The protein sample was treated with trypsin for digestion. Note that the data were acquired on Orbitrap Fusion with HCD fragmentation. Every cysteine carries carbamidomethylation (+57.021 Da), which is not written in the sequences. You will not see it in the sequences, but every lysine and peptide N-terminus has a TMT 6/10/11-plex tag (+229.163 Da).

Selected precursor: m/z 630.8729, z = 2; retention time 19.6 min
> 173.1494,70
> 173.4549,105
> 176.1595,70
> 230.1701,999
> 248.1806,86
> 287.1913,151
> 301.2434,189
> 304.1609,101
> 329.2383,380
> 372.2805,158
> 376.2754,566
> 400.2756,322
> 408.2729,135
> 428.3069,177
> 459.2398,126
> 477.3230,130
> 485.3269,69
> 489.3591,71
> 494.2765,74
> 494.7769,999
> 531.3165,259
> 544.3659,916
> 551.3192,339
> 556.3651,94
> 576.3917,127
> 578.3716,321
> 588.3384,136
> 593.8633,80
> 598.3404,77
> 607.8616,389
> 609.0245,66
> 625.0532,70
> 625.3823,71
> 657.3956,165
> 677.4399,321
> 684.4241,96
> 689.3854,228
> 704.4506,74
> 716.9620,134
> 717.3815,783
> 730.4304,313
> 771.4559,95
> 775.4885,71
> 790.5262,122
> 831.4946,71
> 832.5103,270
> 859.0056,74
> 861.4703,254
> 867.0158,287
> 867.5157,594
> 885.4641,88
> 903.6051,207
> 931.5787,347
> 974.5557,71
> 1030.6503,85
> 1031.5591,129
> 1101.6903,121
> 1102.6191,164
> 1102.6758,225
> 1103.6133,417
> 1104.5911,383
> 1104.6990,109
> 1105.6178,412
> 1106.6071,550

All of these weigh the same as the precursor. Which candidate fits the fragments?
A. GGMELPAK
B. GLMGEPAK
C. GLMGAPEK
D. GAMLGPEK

B fits best.

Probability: 99%
Peak labels: 230.1701: cleaved tag | 287.1913: b1 | 372.2805: a2 | 376.2754: y1 | 400.2756: b2 | 531.3165: b3 | 544.3659: y3 | 588.3384: b4 | 689.3854: a5 | 717.3815: b5 | 730.4304: y5 | 861.4703: y6 | 885.4641: b7 | 974.5557: y7
Probable second peptide in the scan: VVGAQSLK (2+, m/z 630.41): 428.3069: b2 | 485.3269: b3 | 489.3591: y2 | 556.3651: b4 | 576.3917: y3 | 684.4241: b5 | 704.4506: y4 | 771.4559: b6 | 775.4885: y5 | 832.5103: y6 | 931.5787: y7